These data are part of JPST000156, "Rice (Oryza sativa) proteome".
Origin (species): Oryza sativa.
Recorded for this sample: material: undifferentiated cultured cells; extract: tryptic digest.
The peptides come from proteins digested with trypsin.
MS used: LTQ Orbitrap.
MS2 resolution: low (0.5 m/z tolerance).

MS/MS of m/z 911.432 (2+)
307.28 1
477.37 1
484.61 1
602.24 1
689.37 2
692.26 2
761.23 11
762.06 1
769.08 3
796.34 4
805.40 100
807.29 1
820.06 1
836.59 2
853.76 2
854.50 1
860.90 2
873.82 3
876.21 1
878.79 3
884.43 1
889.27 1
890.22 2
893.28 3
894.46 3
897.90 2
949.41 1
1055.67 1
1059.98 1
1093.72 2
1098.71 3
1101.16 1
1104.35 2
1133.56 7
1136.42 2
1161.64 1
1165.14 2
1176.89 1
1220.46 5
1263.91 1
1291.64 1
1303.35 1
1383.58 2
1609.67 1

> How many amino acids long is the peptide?
A total of 16 residues.

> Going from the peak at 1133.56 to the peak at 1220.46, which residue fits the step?
Here the gap is 86.90, a match for serine (S) with its residue mass of 87.03.

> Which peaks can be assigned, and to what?
805.40: y14++ | 1133.56: y10+ | 1220.46: y11+ | 796.34: y14-H2O++ | 689.37: b6+ | 836.59: y7+ | 692.26: y12++

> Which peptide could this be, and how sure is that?
LVPEYSPSLDEEGVC(+57.02)K
P(correct): 99%

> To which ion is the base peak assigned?
The peak at m/z 805.40 comes from y14++, that is, the last 14 residues (PEYSPSLDEEGVCK), charge 2+.

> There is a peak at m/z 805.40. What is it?
The signal at m/z 805.40 corresponds to y14++, namely the last 14 residues (PEYSPSLDEEGVCK), charge 2+.

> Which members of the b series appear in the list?
b6.

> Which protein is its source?
Coatomer subunit delta-1 (Os05g0310800, Q0DJA0), residues 89 to 104; it is shared, with other genes numbering 2.